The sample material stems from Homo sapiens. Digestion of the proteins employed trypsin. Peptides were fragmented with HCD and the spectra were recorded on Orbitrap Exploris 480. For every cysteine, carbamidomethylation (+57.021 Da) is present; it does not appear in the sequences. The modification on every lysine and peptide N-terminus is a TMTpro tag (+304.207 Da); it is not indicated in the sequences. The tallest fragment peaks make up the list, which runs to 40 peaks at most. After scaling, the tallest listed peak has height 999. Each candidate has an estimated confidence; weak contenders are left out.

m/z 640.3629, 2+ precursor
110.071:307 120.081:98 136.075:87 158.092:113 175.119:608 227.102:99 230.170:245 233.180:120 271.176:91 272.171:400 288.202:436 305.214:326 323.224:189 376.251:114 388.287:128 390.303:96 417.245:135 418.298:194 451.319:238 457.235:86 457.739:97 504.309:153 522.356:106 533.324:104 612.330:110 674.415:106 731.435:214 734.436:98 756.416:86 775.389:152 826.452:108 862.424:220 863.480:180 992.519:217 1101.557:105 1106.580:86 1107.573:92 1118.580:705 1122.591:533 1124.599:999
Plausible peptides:
#1 ISASAEELR, probability 99%
Explained intensity: 33%; Bond coverage: 6 of 8; From protein: Apolipoprotein A-IV (APOA4, P06727); Position in protein: 256-264; Organism: Homo sapiens; Residues the ladder does not order: A3-A5
Peak assignments: 158.092 = y1-NH3 | 175.119 = y1 | 271.176 = y2-NH3 | 288.202 = y2 | 305.214 = cleaved tag | 390.303 = a1 | 417.245 = y3 | 418.298 = b1 | 734.436 = b5 | 775.389 = y7 | 862.424 = y8 | 863.480 = b6 | 992.519 = b7